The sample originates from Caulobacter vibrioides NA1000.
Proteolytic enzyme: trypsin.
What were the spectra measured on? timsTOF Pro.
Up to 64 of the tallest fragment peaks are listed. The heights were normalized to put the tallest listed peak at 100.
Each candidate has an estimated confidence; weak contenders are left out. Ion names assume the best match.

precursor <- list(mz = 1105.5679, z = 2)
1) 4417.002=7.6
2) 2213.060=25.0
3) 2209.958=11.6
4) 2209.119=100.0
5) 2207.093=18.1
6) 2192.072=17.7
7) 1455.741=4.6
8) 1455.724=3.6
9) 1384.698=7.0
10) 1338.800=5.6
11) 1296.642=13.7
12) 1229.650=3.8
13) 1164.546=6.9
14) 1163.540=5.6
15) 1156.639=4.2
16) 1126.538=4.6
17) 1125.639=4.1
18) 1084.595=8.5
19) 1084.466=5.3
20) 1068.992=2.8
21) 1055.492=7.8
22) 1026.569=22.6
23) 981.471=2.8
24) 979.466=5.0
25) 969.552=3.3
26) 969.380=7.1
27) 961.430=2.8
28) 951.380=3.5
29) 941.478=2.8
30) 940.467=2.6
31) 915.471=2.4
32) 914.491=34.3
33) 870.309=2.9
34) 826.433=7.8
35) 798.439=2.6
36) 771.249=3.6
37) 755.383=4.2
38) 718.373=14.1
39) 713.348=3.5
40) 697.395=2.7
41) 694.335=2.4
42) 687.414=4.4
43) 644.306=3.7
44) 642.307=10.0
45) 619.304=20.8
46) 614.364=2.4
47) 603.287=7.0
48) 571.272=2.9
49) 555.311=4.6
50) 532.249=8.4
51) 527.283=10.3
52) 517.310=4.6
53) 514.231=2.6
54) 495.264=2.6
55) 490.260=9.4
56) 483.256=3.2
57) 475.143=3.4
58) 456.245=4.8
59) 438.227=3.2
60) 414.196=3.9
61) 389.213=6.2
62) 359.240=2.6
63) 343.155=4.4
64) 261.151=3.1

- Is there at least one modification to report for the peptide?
  No modifications to list.

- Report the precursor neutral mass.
  The neutral mass is 2209.121 Da, from (m/z − 1.00728) × 2.

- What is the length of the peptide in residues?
  23 residues.

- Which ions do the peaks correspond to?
  261.151: y3 +GGK, 389.213: y4 +Q, 490.260: y5 +T, 619.304: y6 +E, 718.373: y7 +V, 914.491: y9 +PV, 1084.595: y11 +GL, 1384.698: y14 +NDA, 1455.741: y15 +A, 343.155: b4, 456.245: b5 +L, 527.283: b6 +A, 642.307: b7 +D, 755.383: b8 +L, 826.433: b9 +A, 940.467: b10 +N, 1055.492: b11 +D, 1126.538: b12 +A, 1296.642: b14 +GL, 438.227: b5-18, 414.196: internal-DLAN, 941.478: b10+i

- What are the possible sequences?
  AEAALADLANDAGLPVVETQGGK [confident, 99%]

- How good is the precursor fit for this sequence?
  Computed m/z 1105.5686, giving -0.6 ppm error.

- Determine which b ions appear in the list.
  b4, b5, b6, b7, b8, b9, b10, b11, b12 and b14.

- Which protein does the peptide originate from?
  Myo-inositol catabolism protein IolD (iolD, A0A0H3C735), residues 245 to 267.

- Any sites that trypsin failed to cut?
  None were missed.